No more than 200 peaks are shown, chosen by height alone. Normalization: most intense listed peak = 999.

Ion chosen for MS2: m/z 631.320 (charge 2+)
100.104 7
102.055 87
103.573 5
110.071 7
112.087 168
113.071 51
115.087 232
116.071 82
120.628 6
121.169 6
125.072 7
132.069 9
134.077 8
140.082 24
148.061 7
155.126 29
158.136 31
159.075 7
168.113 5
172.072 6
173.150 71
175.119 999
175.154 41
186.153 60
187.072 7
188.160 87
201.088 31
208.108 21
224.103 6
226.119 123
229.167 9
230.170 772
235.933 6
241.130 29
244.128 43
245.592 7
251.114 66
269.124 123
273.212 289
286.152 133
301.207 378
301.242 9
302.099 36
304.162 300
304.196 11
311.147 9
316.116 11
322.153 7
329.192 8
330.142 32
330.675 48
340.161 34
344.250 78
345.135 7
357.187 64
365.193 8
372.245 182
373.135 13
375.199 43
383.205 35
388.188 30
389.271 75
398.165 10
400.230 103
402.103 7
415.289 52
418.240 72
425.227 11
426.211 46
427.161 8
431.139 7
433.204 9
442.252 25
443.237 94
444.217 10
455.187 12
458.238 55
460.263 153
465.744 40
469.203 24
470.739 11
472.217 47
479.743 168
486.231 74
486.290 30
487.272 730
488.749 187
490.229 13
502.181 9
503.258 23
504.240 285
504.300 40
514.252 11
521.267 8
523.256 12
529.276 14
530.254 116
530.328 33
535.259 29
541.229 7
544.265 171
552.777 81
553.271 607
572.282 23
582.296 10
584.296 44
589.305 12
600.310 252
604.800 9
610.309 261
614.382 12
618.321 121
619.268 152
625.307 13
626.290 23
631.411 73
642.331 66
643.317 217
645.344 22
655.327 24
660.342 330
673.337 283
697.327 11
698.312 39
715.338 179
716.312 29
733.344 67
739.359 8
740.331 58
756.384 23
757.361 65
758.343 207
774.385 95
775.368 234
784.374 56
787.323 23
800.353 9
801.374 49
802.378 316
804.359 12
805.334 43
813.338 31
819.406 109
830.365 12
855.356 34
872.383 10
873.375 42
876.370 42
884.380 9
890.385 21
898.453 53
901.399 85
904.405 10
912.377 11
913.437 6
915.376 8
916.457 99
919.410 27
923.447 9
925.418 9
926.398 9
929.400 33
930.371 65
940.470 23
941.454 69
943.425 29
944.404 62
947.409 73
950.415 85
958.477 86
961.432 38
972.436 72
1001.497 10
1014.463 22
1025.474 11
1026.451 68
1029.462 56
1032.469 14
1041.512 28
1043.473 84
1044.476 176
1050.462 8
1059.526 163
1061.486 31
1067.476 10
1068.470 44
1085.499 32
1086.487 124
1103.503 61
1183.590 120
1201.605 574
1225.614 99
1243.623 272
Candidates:
#1 [TMT6plex]-AADDAERER 99%
Modifications: a TMT 6/10/11-plex tag on the N-terminus | Molecular formula: C47[13C]4H85N16[15N]O20 | Theoretical neutral mass: 1260.6261 Da | Share of listed intensity explained: 49% | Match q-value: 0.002 | Protein match: Casein kinase I isoform delta (CSNK1D, P48730) | Protein positions: 300-308 | Neutral mass: 1260.625 Da | Order not fixed by the main ion series: none
Peak assignments: 102.055 = immonium E, 112.087 = immonium R-NH3, 159.075 = AD-CO internal, 175.119 = y1, 187.072 = AD internal, 201.088 = AE internal, 230.170 = tag ion, 273.212 = a1, 286.152 = y2-H2O, 301.207 = b1, 302.099 = ADD internal, 304.162 = y2, 316.116 = DAE internal, 330.675 = y5^2+, 344.250 = a2, 357.187 = AER internal, 372.245 = b2, 373.135 = ADDA internal, 388.188 = y6^2+, 431.139 = DDAE internal, 442.252 = y3-H2O, 443.237 = y3-NH3, 460.263 = y3, 470.739 = b7-H2O^2+, 472.217 = y8-H2O^2+, 479.743 = b7^2+, 486.231 = AERE internal, 487.272 = b3, 535.259 = b8-H2O^2+, 544.265 = b8^2+, 572.282 = y4-NH3, 589.305 = y4, 642.331 = y5-H2O, 643.317 = y5-NH3, 645.344 = a5, 655.327 = b5-H2O, 660.342 = y5, 673.337 = b5, 757.361 = y6-H2O, 758.343 = y6-NH3, 774.385 = a6, 775.368 = y6, 784.374 = b6-H2O, 802.378 = b6, 872.383 = y7-H2O, 873.375 = y7-NH3, 940.470 = b7-H2O, 941.454 = b7-NH3, 943.425 = y8-H2O, 944.404 = y8-NH3, 958.477 = b7, 961.432 = y8

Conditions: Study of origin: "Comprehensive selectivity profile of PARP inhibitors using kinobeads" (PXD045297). Sample source (organism): Homo sapiens. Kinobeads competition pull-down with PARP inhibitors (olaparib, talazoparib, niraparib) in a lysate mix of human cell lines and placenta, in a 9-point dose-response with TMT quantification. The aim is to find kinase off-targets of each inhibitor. Sample details: material: lysate mix of HEK293, K-562, HepG2 cells and placenta; method: kinobeads pull-down, TMT labelled. The sample was digested using trypsin.